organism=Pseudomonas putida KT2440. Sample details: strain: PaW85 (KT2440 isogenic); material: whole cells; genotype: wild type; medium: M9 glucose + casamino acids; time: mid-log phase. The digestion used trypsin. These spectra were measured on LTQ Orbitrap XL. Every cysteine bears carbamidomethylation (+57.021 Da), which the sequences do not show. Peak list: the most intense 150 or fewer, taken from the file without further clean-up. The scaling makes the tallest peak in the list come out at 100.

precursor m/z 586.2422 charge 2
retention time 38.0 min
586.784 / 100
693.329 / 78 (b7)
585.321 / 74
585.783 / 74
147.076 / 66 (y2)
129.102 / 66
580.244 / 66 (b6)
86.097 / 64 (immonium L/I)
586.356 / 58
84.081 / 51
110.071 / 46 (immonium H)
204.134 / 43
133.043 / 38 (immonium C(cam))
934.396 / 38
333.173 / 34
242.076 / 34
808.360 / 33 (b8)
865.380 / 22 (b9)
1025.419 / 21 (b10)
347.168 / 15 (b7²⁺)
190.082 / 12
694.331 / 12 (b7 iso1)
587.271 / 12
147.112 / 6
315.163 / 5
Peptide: HAQEGGIDGCAG, probability 90%
Theoretical neutral mass: 1170.4724 Da
Cleavages seen: 5 of 11
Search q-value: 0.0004
From protein: Dihydrofolate synthase/folylpolyglutamate synthase (folC, Q88LD8)
Species: Pseudomonas putida
Residues whose order the peaks leave open: H1-G6, A11-G12